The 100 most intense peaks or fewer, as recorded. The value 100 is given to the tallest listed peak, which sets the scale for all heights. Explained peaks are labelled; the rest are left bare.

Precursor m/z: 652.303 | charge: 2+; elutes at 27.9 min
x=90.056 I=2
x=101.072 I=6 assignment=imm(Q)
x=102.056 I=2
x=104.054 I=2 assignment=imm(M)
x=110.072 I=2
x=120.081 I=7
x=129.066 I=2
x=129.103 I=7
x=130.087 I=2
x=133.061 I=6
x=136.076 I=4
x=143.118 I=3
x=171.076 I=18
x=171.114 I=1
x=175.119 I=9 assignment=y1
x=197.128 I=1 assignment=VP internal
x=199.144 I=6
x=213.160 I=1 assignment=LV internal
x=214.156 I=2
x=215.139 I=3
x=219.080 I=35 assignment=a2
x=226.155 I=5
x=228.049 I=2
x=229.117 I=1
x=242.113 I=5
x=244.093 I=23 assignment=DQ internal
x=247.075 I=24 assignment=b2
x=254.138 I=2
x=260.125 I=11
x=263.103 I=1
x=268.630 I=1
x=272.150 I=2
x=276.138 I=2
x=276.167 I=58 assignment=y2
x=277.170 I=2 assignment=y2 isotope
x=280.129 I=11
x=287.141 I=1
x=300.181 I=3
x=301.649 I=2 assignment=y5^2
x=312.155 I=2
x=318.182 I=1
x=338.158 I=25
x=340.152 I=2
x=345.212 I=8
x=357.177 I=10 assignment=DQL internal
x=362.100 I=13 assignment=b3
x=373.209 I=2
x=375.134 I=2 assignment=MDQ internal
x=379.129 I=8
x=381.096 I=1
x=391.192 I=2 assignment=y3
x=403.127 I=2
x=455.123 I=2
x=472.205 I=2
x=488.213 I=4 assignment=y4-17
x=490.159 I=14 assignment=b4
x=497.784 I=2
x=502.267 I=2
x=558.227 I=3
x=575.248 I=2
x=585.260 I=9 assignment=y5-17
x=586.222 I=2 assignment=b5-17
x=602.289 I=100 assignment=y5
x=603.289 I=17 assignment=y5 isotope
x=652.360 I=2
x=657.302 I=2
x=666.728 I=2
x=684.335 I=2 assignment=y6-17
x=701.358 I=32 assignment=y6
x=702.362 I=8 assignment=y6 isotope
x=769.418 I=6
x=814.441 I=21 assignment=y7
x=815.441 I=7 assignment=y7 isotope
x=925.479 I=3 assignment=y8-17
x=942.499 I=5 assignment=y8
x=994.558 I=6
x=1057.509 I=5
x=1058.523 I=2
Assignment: DMDQLVPNDTR, confident
Modified residues: none | Chemical formula: C52H86N16O21S | Matched intensity: 67% | Protein match: Patatin-like phospholipase family protein (MXAN_3780, Q1D5W1) | Position in protein: 761-771 | Organism: Myxococcus xanthus | Observed mass: 1302.591 Da | Order not shown by the fragments: D1-M2, P7-N8

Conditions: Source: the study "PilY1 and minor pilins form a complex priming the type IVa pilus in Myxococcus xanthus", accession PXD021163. The specimen is from Myxococcus xanthus DK 1622. Sample details: strain: DK1622 derivative. The sample was digested using trypsin. Spectra from Q Exactive.